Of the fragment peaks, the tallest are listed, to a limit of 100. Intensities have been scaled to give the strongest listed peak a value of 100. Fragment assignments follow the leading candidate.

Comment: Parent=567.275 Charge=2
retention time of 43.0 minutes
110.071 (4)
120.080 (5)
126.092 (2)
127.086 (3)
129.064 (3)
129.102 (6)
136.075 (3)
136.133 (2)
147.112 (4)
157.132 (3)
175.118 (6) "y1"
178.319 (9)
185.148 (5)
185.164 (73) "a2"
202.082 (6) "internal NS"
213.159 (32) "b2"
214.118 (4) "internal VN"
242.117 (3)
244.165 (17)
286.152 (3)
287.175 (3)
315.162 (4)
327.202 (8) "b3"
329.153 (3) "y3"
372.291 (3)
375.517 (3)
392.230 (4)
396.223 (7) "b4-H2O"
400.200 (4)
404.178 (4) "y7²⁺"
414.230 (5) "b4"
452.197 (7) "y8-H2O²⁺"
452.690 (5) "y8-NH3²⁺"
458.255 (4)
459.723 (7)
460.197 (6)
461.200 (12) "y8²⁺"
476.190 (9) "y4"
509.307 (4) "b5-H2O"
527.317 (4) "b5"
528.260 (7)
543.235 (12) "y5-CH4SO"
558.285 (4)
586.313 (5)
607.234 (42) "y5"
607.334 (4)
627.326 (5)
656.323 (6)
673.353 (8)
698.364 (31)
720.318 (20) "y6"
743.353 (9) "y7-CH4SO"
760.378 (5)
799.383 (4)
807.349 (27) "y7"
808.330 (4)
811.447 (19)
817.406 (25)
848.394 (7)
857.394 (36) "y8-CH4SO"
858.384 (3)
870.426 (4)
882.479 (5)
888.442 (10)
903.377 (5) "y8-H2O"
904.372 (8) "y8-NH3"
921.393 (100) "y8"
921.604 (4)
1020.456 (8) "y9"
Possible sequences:
1) LVNSLMM[+15.9949]N[-17.0265]GR, 55%
2) LVNSLM[+15.9949]MN[-17.0265]GR, 15%
Positional isomers that this scan does not fully resolve.

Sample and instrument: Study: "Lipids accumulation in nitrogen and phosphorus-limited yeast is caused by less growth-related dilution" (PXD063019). The study's record names Yarrowia lipolytica and Rhodotorula toruloides. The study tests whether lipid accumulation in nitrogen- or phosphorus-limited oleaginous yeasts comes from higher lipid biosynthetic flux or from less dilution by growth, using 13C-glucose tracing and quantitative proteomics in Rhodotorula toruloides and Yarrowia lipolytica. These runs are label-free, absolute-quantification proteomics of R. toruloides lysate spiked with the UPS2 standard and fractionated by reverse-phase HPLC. Conditions of this sample: strain: IFO0880; material: cells; method: label-free data-dependent acquisition, Orbitrap Fusion Lumos. The proteins were cleaved with trypsin. MS2 fragmentation method: HCD.